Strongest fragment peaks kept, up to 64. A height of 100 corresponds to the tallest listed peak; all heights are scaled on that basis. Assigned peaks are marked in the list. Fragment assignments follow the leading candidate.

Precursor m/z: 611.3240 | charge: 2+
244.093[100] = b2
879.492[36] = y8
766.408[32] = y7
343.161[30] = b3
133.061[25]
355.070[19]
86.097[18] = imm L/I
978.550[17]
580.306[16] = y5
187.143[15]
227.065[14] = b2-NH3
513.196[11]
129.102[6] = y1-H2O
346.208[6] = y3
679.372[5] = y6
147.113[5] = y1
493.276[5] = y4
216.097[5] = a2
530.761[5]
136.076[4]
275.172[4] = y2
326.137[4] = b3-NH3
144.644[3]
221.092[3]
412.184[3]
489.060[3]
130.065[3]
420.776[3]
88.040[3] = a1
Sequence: DQVLSVSFAQK (prob. 90%)
Mods: none
Theoretical neutral mass: 1220.6401 Da
Precursor error: -5.4 ppm
Share of listed intensity explained: 71%
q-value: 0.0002
Source protein: Uncharacterized RNA-binding protein YGR250C (YGR250C, P53316)
Organism: Saccharomyces cerevisiae
Observed mass: 1220.633 Da
Order not shown by the fragments: D1-Q2

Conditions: The specimen is from Saccharomyces cerevisiae. Recorded for this sample: strain: BY4741; material: cells; genotype: MAK3-protein A tagged; treatment: bait Mak3p (NatC); extract: IgG affinity purification of translating ribosomes (sel-TRAP). Digestion of the proteins employed trypsin. The instrument was Q Exactive, and the fragmentation method was HCD.